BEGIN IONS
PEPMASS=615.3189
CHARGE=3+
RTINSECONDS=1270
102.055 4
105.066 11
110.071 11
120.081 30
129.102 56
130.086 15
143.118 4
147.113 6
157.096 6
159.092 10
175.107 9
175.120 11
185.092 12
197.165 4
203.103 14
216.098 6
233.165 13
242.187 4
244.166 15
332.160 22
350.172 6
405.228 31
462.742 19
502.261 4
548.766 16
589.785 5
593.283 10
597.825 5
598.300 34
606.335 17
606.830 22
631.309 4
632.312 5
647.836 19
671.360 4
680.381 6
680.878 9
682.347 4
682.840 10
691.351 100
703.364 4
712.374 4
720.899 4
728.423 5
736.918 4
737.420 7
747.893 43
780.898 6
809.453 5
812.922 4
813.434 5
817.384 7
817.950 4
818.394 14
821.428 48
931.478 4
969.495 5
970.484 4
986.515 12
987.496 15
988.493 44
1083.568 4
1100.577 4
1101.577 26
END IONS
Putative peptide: TTFISVVGDDGHGRQVR (confidence 0.99)
Modifications: none
Molecular formula: C78H126N26O26
Calculated monoisotopic mass: 1842.9337 Da
Mass error: +0.7 ppm
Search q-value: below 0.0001
Source protein: Bifunctional protein HldE (hldE, B2UNE1)
Order not shown by the fragments: G8-D9, G11-V16
Fragment ions: 175.120 y1, 809.453 y7, 405.228 y7²⁺, 462.742 y8²⁺, 548.766 y10²⁺, 598.300 y11²⁺, 647.836 y12²⁺, 691.351 y13²⁺, 747.893 y14²⁺, 821.428 y15²⁺, 203.103 b2, 350.172 b3, 589.785 y11-NH3²⁺, 682.347 y13-H2O²⁺, 682.840 y13-NH3²⁺, 812.922 y15-NH3²⁺, 185.092 b2-H2O, 332.160 b3-H2O, 175.107 a2, 129.102 int. VG-CO, 157.096 int. VG, 110.071 Imm-H, 120.081 Imm-F

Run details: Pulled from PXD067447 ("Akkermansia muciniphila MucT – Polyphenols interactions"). Species: Akkermansia muciniphila ATCC BAA-835. The protease used was trypsin. Instrument used: Orbitrap Exploris 480. Fragmentation used: HCD.